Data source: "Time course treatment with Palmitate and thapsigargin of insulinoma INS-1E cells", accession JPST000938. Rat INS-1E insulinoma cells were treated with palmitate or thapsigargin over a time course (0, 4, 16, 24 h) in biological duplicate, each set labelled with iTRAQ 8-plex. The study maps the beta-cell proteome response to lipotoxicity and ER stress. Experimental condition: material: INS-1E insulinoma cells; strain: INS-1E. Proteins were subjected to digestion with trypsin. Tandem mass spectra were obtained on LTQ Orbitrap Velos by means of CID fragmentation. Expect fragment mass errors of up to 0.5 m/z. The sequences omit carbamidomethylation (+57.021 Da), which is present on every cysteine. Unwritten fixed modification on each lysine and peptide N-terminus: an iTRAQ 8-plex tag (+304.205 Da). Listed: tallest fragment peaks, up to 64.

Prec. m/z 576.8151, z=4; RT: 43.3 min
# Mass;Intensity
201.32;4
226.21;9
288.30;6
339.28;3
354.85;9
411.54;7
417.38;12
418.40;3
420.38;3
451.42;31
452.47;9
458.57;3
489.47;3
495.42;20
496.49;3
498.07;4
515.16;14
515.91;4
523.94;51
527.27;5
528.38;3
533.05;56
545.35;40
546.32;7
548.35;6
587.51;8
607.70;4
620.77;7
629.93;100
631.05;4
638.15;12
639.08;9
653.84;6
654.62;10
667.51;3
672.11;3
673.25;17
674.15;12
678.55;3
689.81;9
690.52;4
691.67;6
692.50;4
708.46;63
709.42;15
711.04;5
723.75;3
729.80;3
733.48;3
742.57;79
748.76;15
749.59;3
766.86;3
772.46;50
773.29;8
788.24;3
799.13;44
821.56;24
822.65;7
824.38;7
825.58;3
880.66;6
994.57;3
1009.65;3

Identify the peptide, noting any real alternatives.
GSFKDDPQLYQEIR
ID confidence: 99%

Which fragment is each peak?
288.30: y(2), 354.85: y(5)++, 417.38: y(3), 418.40: y(3) M+1, 515.16: b(4)++ or y(8)-H2O++, 523.94: y(8)++, 545.35: y(4), 546.32: y(4) M+1, 629.93: b(6)++ or y(10)-H2O++, 678.55: b(7)++, 690.52: y(5)-H2O, 708.46: y(5), 709.42: y(5) M+1, 742.57: b(8)++, 799.13: b(9)++, 821.56: y(6), 822.65: y(6) M+1, 880.66: b(10)++

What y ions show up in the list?
y2, y3, y4, y5, y6 and y8.